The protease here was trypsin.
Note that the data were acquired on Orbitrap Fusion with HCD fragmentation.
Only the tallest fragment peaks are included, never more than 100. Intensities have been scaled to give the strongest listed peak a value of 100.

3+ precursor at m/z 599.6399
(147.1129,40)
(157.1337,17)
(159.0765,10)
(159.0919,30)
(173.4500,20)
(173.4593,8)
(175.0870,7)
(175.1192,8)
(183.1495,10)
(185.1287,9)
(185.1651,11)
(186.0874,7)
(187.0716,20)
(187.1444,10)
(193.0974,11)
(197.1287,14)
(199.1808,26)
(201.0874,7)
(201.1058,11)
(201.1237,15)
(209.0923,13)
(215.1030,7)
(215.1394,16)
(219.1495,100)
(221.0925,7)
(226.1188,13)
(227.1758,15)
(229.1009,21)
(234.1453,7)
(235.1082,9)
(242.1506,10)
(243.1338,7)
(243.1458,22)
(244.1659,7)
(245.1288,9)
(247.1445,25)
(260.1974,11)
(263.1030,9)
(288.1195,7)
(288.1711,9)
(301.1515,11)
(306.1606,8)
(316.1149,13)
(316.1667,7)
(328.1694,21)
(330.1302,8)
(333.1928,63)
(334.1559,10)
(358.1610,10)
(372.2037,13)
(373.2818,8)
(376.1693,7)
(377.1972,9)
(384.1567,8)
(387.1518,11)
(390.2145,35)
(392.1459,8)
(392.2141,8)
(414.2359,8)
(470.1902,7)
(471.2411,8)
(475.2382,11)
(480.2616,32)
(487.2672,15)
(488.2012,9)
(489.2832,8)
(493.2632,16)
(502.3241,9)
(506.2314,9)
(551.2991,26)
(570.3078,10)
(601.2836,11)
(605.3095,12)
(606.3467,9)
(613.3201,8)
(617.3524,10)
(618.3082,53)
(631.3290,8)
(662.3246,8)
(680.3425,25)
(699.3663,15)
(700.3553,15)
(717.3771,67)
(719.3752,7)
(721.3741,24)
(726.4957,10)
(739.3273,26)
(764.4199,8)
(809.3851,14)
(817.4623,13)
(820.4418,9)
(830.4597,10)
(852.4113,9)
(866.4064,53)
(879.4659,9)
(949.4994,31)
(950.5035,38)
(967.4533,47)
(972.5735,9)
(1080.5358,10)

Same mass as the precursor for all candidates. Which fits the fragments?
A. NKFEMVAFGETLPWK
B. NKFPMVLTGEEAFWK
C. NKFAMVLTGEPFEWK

Answer: B, NKFPMVLTGEEAFWK.

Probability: 0.99
Matched peaks:
| m/z | ion |
|---|---|
| 717.3771 | b6 |
| 333.1928 | y2 |
| 618.3082 | b5 |
| 866.4064 | y7 |
| 967.4533 | y8 |
| 147.1129 | y1 |
| 390.2145 | b3 |
| 480.2616 | y3 |
| 159.0919 | W immonium |
| 551.2991 | y4 |
| 680.3425 | y5 |
| 243.1458 | b2 |
| 328.1694 | internal PMV |
| 487.2672 | b4 |
| 700.3553 | b6-NH3 |
| 699.3663 | b6-H2O |
| 809.3851 | y6 |
| 226.1188 | b2-NH3 |
| 316.1149 | internal GEE |
| 372.2037 | b3-H2O |
| 387.1518 | internal GEEA |
| 601.2836 | b5-NH3 |
| 475.2382 | internal FPMV |
| 830.4597 | b7 |
| 1080.5358 | y9 |
| 330.1302 | internal EEA |
| 662.3246 | y5-H2O |
| 316.1667 | y2-NH3 |
| 376.1693 | internal FPM |
| 288.1195 | internal TGE |
Probably co-isolated: FVANFDELLK/2 at m/z 598.32, with b2 247.1445, y2 260.1974, y3 373.2818, y4 502.3241, y5 617.3524, y6 764.4199, y8 949.4994